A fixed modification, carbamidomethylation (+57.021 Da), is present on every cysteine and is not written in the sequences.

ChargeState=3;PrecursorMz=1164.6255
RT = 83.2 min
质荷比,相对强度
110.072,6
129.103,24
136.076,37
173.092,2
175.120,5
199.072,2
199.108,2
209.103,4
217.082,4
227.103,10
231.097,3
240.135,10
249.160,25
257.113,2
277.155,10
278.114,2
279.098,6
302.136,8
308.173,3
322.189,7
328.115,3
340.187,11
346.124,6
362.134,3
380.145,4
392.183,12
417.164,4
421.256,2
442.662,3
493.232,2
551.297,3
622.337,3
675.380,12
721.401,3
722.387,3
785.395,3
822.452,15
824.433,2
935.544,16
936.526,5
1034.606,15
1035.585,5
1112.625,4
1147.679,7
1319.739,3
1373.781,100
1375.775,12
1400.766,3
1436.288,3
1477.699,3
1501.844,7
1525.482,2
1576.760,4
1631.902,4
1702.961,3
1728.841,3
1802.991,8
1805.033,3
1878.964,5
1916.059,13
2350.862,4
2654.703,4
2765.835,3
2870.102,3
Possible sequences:
1) LYDTEAYTQALHAVITAEKPEIVLFGATTLGR | 90%
Chemical formula: C159H251N39O49 | Calculated monoisotopic mass: 3490.8348 Da | Intensity explained: 74% | Bond coverage: 14 of 31 | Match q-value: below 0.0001 | From protein: Electron transfer flavoprotein subunit alpha (etfA, A0A0B7GWC8) | Protein positions: 76-107 | Precursor neutral mass: 3490.855 Da | Stretches of unproven order: L1-Y2, E5-A13, T16-E18, P20-E21, G26-G31
Ions assigned:
175.12 → y1+
675.38 → y7+
822.45 → y8+
935.54 → y9+
1034.61 → y10+
1147.68 → y11+
1373.78 → y13+
1501.84 → y14+
1802.99 → y17+
1916.06 → y18+
277.16 → b2+
392.18 → b3+
493.23 → b4+
1477.70 → b13+
1576.76 → b14+
249.16 → a2+
173.09 → int. TA
199.07 → int. DT-H2O
199.11 → int. PE-CO
209.10 → int. HA
217.08 → int. DT
227.10 → int. PE
231.10 → int. TE
279.10 → int. YD
302.14 → int. TEA
308.17 → int. HAV
322.19 → int. ALH
328.12 → int. DTE-H2O
340.19 → int. PEI
346.12 → int. DTE
362.13 → int. YDT-H2O
380.15 → int. YDT
417.16 → int. DTEA
421.26 → int. LHAV
110.07 → Imm-H
136.08 → Imm-Y

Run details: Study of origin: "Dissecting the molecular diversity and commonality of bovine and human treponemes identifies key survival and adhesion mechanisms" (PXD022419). Recorded for this sample: material: cell pellet. The digesting enzyme was trypsin. The instrument in this experiment was Q Exactive.